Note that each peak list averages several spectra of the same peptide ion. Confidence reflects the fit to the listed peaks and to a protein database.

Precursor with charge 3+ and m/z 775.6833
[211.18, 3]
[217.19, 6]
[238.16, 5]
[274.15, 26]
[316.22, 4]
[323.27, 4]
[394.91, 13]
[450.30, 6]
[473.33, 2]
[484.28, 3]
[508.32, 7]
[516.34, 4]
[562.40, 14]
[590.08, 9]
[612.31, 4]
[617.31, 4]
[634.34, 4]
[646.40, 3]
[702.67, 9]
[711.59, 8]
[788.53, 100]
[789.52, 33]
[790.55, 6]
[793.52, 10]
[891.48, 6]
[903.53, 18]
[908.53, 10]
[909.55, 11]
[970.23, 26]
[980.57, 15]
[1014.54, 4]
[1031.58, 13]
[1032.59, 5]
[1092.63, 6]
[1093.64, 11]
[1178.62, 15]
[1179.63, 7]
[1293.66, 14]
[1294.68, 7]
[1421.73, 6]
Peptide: DGTIMEWAQDFQDPEIHHR, high, 99%
PTMs: none
Molecular formula: C101H145N29O33S
Matched intensity: 66%
Order taken from the database: D1-T3, M5-A8, P14-E15, I16-R19
Peaks accounted for: y4 562.40; y6 788.53; y6 2+ 394.91; y7 903.53; y8 1031.58; y8 2+ 516.34; y9 1178.62; y9 2+ 590.08; y10 1293.66; y11 1421.73; y11 2+ 711.59; y15 2+ 970.23; b3 274.15; y6 iso1 789.52; y9 iso1 1179.63

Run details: Sampled organism(s): Zea mays. The experiment used HCD for fragmentation. Fragment tolerance: 0.5 m/z.